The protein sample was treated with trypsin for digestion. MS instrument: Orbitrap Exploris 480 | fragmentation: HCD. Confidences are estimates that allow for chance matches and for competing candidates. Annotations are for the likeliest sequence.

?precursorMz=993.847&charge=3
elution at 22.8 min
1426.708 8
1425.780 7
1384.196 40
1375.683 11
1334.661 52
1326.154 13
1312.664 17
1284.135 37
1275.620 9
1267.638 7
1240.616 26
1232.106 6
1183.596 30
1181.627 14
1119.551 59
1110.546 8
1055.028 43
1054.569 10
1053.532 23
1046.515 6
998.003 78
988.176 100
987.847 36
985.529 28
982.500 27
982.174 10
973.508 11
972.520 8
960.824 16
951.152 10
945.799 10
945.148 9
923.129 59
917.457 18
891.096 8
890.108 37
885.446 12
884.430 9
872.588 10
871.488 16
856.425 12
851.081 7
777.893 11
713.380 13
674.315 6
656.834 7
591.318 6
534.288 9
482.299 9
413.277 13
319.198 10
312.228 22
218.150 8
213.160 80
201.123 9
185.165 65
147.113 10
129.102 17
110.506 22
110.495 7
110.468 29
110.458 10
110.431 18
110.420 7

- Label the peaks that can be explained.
  147.113 y(1) +K; 218.150 y(2) +A; 319.198 y(3) +T; 534.288 y(5) +SQ; 982.500 y(8) +YRE; 1053.532 y(9) +A; 1181.627 y(10) +K; 591.318 y(10) 2+; 1312.664 y(11) +M; 656.834 y(11) 2+; 885.446 y(16) 2+; 998.003 y(18) 2+ +PQ; 1055.028 y(19) 2+ +N; 1119.551 y(20) 2+ +E; 1183.596 y(21) 2+ +K; 1240.616 y(22) 2+ +N; 1284.135 y(23) 2+ +S; 1334.661 y(24) 2+ +T; 890.108 y(24) 3+; 1384.196 y(25) 2+ +V; 923.129 y(25) 3+; 960.824 y(26) 3+ +I; 213.160 b(2) +VI; 312.228 b(3) +V; 413.277 b(4) +T; 871.488 b(8); 985.529 b(9) +N; 777.893 b(15) 2+; 129.102 y(1)-H2O; 201.123 y(2)-NH3; 1046.515 y(19)-NH3 2+; 1110.546 y(20)-H2O 2+; 1232.106 y(22)-NH3 2+; 1275.620 y(23)-NH3 2+; 1375.683 y(25)-NH3 2+; 482.299 b(5)-H2O; 185.165 a(2); 987.847 parent-H2O 3+; 988.176 parent-NH3 3+

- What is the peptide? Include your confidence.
  VIVTSNKENPQGSAEIMKAYRESQTAK
Posterior probability: 99%
Not ruled out: nothing close